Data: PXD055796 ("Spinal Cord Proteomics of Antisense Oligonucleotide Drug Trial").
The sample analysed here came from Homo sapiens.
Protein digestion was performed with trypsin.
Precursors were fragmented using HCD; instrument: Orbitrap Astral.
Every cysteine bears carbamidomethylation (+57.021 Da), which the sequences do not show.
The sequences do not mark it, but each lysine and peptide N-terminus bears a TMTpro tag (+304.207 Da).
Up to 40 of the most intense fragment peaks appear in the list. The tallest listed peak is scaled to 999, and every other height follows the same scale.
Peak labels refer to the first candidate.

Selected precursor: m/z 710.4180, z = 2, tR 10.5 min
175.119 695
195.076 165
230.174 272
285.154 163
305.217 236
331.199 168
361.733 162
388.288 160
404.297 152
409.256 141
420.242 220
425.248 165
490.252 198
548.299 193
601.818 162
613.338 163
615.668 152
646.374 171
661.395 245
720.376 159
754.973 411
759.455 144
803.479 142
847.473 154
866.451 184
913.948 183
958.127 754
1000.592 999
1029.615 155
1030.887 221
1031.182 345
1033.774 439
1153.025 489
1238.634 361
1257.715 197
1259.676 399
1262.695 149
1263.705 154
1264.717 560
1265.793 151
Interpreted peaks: 175.12 [y1], 305.22 [cleaved tag], 420.24 [b1], 548.30 [b2], 646.37 [y5], 661.40 [b3], 759.46 [y6], 1000.59 [y8]
Best match: DQLIWSVVR - 0.98
Elemental formula: C59[13C]7H107N15[15N]2O17
Calculated monoisotopic mass: 1418.8206 Da
Precursor mass error: +0.6 ppm
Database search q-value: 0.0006
From protein: Intermembrane lipid transfer protein VPS13C (VPS13C, Q709C8)
Precursor neutral mass: 1418.821 Da
Order not fixed by the main ion series: W5-V8